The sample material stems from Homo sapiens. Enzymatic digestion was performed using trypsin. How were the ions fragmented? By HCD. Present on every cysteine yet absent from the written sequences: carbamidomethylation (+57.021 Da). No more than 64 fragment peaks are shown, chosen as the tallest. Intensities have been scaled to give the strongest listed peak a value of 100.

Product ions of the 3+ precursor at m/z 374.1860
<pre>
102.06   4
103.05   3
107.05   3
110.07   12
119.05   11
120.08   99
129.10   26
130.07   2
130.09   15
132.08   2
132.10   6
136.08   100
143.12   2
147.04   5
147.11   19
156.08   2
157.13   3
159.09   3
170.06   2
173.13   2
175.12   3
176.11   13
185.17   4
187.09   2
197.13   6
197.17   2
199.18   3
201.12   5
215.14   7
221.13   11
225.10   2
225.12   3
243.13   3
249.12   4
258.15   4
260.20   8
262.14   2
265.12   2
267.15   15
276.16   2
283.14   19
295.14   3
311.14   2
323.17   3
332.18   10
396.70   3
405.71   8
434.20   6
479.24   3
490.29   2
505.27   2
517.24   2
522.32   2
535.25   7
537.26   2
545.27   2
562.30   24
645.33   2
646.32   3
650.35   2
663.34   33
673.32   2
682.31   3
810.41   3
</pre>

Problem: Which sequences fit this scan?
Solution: YFFTGSRDK (confident, 99%)

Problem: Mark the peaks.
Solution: [(136.08, "imm. Y"), (120.08, "imm. F"), (663.34, "y6"), (129.10, "y1-H2O"), (562.30, "y5"), (147.11, "y1"), (283.14, "a2"), (267.15, "internal-FF-CO"), (130.09, "y1-NH3"), (221.13, "internal-FT-CO"), (332.18, "y6^2"), (405.71, "y7^2"), (249.12, "internal-FT"), (396.70, "y7-H2O^2"), (810.41, "y7"), (646.32, "y6-NH3"), (479.24, "y8^2"), (323.17, "y6-H2O^2"), (295.14, "internal-FF"), (505.27, "y4"), (545.27, "y5-NH3"), (645.33, "y6-H2O"), (262.14, "y2"), (311.14, "b2")]

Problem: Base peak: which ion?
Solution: The peak at m/z 136.08 belongs to imm. Y, i.e. the immonium ion of tyrosine.

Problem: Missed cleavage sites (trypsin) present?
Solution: 1 skipped, after R7.

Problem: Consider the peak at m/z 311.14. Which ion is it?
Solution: The peak at m/z 311.14 is assigned to b2, which represents the first 2 residues (YF), charge 1+.

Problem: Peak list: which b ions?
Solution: b2.